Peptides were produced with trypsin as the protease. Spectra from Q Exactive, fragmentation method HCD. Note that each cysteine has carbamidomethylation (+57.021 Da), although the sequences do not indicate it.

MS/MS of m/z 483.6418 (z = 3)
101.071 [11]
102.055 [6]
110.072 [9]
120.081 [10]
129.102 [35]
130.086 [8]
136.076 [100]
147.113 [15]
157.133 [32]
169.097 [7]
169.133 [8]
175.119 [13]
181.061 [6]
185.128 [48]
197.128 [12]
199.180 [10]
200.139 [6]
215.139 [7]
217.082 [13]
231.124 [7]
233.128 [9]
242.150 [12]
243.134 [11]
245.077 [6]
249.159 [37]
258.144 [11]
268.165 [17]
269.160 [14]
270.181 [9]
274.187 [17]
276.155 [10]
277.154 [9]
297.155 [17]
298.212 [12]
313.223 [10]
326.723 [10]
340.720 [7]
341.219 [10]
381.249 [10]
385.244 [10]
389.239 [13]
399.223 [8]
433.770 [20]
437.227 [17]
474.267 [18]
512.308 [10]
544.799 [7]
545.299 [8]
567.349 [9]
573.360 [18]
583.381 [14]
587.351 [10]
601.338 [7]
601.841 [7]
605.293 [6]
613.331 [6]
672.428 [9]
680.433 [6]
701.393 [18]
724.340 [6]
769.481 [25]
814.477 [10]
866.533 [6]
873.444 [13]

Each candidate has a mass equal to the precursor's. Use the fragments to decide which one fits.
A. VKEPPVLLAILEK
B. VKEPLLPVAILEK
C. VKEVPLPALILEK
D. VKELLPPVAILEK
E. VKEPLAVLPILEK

Best fit: D
Per candidate, the matched b and y ions number 4 for A, 10 for B, 3 for C, 12 for D and 4 for E.

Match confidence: 99%
Peak identities: E immonium 102.055 | y1-H2O+ 129.102 | y1-NH3+ 130.086 | y1+ 147.113 | y2-H2O+ 258.144 | y2+ 276.155 | b6++ 340.720 | y7++ 385.244 | y3+ 389.239 | y8++ 433.770 | y5+ 573.360 | b5+ 583.381 | y6+ 672.428 | b6+ 680.433 | y7+ 769.481 | y8+ 866.533